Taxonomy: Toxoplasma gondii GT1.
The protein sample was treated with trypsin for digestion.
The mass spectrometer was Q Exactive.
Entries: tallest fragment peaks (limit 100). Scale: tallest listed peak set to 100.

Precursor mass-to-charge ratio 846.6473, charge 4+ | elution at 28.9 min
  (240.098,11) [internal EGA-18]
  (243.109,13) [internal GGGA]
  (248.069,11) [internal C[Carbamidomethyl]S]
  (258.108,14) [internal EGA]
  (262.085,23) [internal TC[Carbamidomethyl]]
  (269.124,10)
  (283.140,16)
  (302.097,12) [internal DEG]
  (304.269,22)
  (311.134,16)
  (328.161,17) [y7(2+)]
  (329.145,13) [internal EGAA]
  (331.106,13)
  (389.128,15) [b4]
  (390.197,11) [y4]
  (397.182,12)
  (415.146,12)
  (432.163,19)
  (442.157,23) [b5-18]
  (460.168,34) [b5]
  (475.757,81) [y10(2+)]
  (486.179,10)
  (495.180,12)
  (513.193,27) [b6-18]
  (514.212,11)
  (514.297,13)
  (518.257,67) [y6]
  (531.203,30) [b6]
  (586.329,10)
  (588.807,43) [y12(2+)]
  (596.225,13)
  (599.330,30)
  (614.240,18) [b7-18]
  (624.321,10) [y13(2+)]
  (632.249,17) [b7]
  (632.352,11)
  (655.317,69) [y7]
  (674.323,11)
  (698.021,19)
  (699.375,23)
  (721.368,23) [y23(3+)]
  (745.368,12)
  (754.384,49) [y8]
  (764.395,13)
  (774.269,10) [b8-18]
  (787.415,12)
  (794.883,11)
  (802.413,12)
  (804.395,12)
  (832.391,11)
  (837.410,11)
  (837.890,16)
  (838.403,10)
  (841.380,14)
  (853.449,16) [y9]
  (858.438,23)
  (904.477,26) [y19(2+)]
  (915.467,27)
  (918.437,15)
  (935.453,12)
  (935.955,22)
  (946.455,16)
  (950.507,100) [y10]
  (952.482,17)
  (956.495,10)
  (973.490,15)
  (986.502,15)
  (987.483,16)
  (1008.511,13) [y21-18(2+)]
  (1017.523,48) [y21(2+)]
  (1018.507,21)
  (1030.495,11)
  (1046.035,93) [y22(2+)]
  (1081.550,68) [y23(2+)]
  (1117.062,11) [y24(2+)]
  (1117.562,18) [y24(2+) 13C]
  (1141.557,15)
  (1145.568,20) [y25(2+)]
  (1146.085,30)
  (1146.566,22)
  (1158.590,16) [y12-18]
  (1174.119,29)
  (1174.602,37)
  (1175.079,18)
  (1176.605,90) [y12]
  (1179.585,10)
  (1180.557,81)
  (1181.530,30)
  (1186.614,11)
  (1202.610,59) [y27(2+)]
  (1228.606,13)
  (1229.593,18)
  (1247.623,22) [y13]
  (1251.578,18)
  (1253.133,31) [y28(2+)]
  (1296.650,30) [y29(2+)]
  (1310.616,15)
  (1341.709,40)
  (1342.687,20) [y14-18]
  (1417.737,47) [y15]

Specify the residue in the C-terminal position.
It is lysine (K).

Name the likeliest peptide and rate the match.
SDEGAATC[Carbamidomethyl]STGGGAAGPEGPHVGLAPEPVVHGAAGDK
Match probability: 0.99